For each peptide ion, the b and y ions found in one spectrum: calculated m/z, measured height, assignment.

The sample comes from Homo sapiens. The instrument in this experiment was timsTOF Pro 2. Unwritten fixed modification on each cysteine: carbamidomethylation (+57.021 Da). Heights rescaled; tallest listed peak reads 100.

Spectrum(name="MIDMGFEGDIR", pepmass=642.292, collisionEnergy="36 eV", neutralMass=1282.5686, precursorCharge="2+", peak_list={288.20: (97, "y(2)"), 360.16: (83, "b(3)"), 403.23: (75, "y(3)"), 460.25: (83, "y(4)"), 589.29: (13, "y(5)"), 736.36: (100, "y(6)"), 793.38: (75, "y(7)"), 924.42: (89, "y(8)"), 1039.45: (99, "y(9)"), 1152.54: (27, "y(10)")})

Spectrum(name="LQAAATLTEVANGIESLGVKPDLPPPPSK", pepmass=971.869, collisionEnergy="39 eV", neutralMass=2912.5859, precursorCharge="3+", peak_list={313.19: (74, "b(3)"), 384.22: (55, "b(4)"), 455.26: (91, "b(5)"), 525.30: (45, "y(5)"), 556.31: (33, "b(6)"), 622.36: (65, "y(6)"), 669.39: (82, "b(7)"), 735.44: (31, "y(7)"), 770.44: (37, "b(8)"), 865.99: (73, "y(17)++"), 923.01: (81, "y(18)++"), 1069.59: (43, "b(11)"), 1072.58: (50, "y(21)++"), 1123.11: (39, "y(22)++"), 1179.65: (19, "y(23)++"), 1230.17: (100, "y(24)++"), 1231.70: (31, "y(12)"), 1265.69: (33, "y(25)++"), 1301.21: (40, "y(26)++"), 1336.73: (56, "y(27)++")})

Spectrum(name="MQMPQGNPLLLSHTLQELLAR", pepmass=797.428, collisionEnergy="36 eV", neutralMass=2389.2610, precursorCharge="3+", peak_list={260.11: (100, "b(2)"), 391.15: (43, "b(3)"), 472.32: (60, "y(4)"), 488.20: (23, "b(4)"), 584.33: (70, "y(10)++"), 601.37: (23, "y(5)"), 729.43: (26, "y(6)"), 802.48: (43, "y(14)++"), 842.51: (12, "y(7)"), 859.50: (53, "y(15)++"), 888.01: (34, "y(16)++"), 943.56: (26, "y(8)"), 952.04: (38, "y(17)++"), 1000.57: (68, "y(18)++"), 1066.09: (35, "y(19)++"), 1080.62: (38, "y(9)"), 1110.54: (18, "b(10)"), 1130.12: (26, "y(20)++"), 1167.65: (27, "y(10)"), 1280.73: (14, "y(11)")})

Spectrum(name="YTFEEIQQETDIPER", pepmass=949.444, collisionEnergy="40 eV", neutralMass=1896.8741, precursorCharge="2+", peak_list={401.21: (100, "y(3)"), 514.30: (16, "y(4)"), 541.23: (31, "b(4)"), 629.33: (45, "y(5)"), 670.27: (50, "b(5)"), 730.37: (55, "y(6)"), 783.36: (41, "b(6)"), 859.42: (17, "y(7)"), 911.41: (31, "b(7)"), 987.47: (41, "y(8)"), 1039.47: (14, "b(8)"), 1115.53: (9, "y(9)"), 1168.52: (35, "b(9)"), 1228.62: (14, "y(10)"), 1357.66: (35, "y(11)"), 1384.59: (16, "b(11)"), 1486.70: (44, "y(12)")})

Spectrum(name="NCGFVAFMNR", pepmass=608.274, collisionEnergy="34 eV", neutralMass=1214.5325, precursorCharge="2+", peak_list={289.16: (24, "y(2)"), 332.10: (40, "b(3)"), 420.20: (27, "y(3)"), 567.27: (44, "y(4)"), 638.31: (100, "y(5)"), 737.38: (61, "y(6)"), 884.44: (24, "y(7)"), 941.47: (36, "y(8)"), 1101.50: (18, "y(9)")})

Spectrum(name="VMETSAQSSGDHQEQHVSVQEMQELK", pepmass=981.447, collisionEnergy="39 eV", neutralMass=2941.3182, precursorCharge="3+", peak_list={360.16: (28, "b(3)"), 461.21: (66, "b(4)"), 548.24: (79, "b(5)"), 619.28: (11, "b(6)"), 876.87: (71, "b(16)++"), 905.44: (89, "y(7)"), 925.45: (54, "y(15)++"), 926.40: (44, "b(17)++"), 969.92: (96, "b(18)++"), 1004.51: (91, "y(8)"), 1011.47: (75, "y(17)++"), 1091.54: (46, "y(9)"), 1098.50: (43, "y(19)++"), 1162.53: (68, "y(20)++"), 1190.61: (49, "y(10)"), 1241.57: (38, "y(22)++"), 1292.09: (100, "y(23)++")})

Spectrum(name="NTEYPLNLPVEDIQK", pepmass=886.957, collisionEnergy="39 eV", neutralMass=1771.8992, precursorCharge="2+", peak_list={216.10: (57, "b(2)"), 345.14: (70, "b(3)"), 388.26: (65, "y(3)"), 503.28: (74, "y(4)"), 508.20: (95, "b(4)"), 632.33: (40, "y(5)"), 718.34: (75, "b(6)"), 731.39: (47, "y(6)"), 828.45: (100, "y(7)"), 832.38: (63, "b(7)"), 941.53: (94, "y(8)"), 945.47: (62, "b(8)"), 1055.57: (61, "y(9)"), 1265.71: (73, "y(11)"), 1428.77: (62, "y(12)"), 1498.74: (77, "b(13)")})

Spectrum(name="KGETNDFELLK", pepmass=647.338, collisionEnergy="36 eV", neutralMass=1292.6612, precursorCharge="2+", peak_list={502.32: (47, "y(4)"), 645.28: (100, "b(6)"), 649.39: (30, "y(5)"), 764.42: (58, "y(6)"), 921.39: (73, "b(8)"), 979.51: (44, "y(8)"), 1034.48: (69, "b(9)"), 1147.56: (43, "b(10)"), 1165.57: (30, "y(10)")})

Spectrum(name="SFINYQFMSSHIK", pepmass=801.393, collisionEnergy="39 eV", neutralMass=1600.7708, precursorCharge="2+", peak_list={260.20: (91, "y(2)"), 348.19: (72, "b(3)"), 397.26: (60, "y(3)"), 462.23: (17, "b(4)"), 571.32: (12, "y(5)"), 625.30: (100, "b(5)"), 702.36: (20, "y(6)"), 849.43: (47, "y(7)"), 977.49: (13, "y(8)"), 1140.55: (75, "y(9)"), 1254.59: (57, "y(10)")})

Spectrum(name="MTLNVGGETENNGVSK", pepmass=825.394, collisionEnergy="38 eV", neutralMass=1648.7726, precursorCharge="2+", peak_list={390.23: (69, "y(4)"), 460.22: (71, "b(4)"), 559.29: (100, "b(5)"), 1034.47: (36, "y(10)"), 1091.50: (50, "y(11)")})

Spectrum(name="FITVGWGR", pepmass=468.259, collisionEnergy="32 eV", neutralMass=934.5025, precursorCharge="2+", peak_list={232.14: (36, "y(2)"), 362.21: (7, "b(3)"), 418.22: (13, "y(3)"), 475.24: (34, "y(4)"), 574.31: (14, "y(5)"), 675.36: (100, "y(6)"), 788.44: (34, "y(7)")})